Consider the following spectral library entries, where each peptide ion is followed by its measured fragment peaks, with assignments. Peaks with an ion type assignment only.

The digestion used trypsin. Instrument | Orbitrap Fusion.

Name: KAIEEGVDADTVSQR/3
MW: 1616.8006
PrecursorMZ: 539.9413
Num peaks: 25
159.0757 9 EG-CO internal
175.1183 14 y1
187.0706 9 EG internal
303.1764 8 y2
313.2227 10 b3
344.1729 12 y6-H2O 2+
390.2090 100 y3
442.2639 8 b4
489.2771 57 y4
571.3113 12 b5
590.3251 46 y5
610.3178 10 b6-H2O
628.3294 43 b6
687.3432 23 y6-H2O
705.3499 42 y6
727.3978 32 b7
758.3766 14 y7-H2O
776.3901 14 y7
842.4238 52 b8
873.4062 17 y8-H2O
891.4158 18 y8
913.4545 11 b9
1028.4874 22 b10
1111.5231 15 b11-H2O
1129.5349 8 b11
Assignment confidence: confident

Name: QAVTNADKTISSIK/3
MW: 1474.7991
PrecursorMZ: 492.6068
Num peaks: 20
129.1013 63 y1-H2O
130.0852 16 y1-NH3
147.1117 28 y1
172.1067 8 a2
201.1223 8 VT internal
260.1958 9 y2
434.2587 19 y4
481.7796 12 y9 2+
486.6029 100 precursor-H2O 3+
496.2501 9 b5-H2O
538.8008 31 y10 2+
547.3433 8 y5
580.8121 8 y11-NH3 2+
589.3242 82 y11 2+
638.8586 31 y12 2+
648.3912 24 y6
674.3769 9 y13 2+
682.3177 12 b7-H2O
776.4898 9 y7
891.5106 9 y8
Assignment confidence: confident

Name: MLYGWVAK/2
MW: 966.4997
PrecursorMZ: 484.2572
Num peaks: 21
104.0527 21 Imm-M
129.1020 6 y1-H2O
130.0862 4 y1-NH3
136.0754 10 Imm-Y
147.1124 6 y1
159.0916 7 Imm-W
200.1399 2 y2-H2O
217.1365 100 a2
218.1481 10 y2
244.1077 3 GW internal
245.1315 20 b2
317.2179 10 y3
343.1765 4 GWV internal
362.1965 2 y6 2+
407.1709 16 YGW internal
414.2122 3 GWVA internal
503.2966 4 y4
506.2402 6 YGWV internal
560.3181 18 y5
723.3806 71 y6
836.4633 18 y7
Assignment confidence: confident

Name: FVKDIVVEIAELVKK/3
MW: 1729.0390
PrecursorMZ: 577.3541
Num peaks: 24
147.1123 15 y1
201.1230 12 DI-CO internal
219.1489 38 a2
228.1700 11 VK internal
229.1179 16 DI internal
275.2070 22 y2
314.1702 14 EIA internal
400.7659 24 y7 2+
413.2374 12 VEIA internal
456.2812 37 y8-H2O 2+
465.7721 15 b8 2+
487.3604 18 y4
490.2655 13 b4
555.3513 13 y10-H2O 2+
603.3505 38 b5
616.4008 35 y5
687.4393 100 y6
702.4193 85 b6
742.4578 50 y13 2+
800.5238 53 y7
911.5562 12 y8-H2O
929.5651 58 y8
930.5380 67 b8
1028.6349 29 y9
Assignment confidence: confident

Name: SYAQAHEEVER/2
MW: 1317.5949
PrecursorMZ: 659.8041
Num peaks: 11
136.0748 16 Imm-Y
175.1179 58 y1
223.1069 81 a2
251.1016 63 b2
322.1378 37 b3
403.2292 24 y3
534.7580 100 y9 2+
651.2947 36 precursor-NH3 2+
798.3735 88 y6
869.4178 61 y7
997.4627 41 y8
Assignment confidence: confident